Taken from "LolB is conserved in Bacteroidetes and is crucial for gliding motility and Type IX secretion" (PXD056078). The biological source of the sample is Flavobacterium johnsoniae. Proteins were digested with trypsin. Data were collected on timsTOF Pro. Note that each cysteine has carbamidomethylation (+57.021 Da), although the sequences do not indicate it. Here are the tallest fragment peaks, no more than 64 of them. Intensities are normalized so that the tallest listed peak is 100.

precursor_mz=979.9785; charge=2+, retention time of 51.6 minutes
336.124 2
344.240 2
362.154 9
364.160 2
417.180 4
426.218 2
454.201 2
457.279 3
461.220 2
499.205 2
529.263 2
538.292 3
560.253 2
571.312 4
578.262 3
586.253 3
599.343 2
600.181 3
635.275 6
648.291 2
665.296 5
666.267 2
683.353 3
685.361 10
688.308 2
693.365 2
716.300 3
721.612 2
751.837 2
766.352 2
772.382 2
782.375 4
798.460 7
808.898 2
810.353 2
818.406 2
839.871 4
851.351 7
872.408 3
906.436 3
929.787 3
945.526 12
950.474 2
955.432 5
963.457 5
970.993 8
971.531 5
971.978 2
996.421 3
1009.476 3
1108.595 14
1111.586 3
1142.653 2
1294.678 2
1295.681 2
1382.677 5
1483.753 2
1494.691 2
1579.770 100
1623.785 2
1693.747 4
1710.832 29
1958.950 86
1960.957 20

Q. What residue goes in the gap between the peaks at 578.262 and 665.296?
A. The gap is 87.034, which matches serine (S), residue mass 87.032.

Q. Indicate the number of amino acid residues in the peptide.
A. It has 16 residues.

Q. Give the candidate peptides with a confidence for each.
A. FTMPTSWYFINNNPVK, 99%

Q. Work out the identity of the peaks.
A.
m/z 457.279: y(4)
m/z 571.312: y(5)
m/z 685.361: y(6)
m/z 798.460: y(7)
m/z 945.526: y(8)
m/z 1108.595: y(9)
m/z 1294.678: y(10)
m/z 1579.770: y(13)
m/z 1710.832: y(14)
m/z 906.436: y(15)++
m/z 578.262: b(5)
m/z 665.296: b(6)
m/z 362.154: b(3)-H2O
m/z 560.253: b(5)-H2O
m/z 996.421: b(8)-H2O
m/z 1958.950: p
m/z 417.180: internal-MPTS
m/z 1295.681: y(10) iso1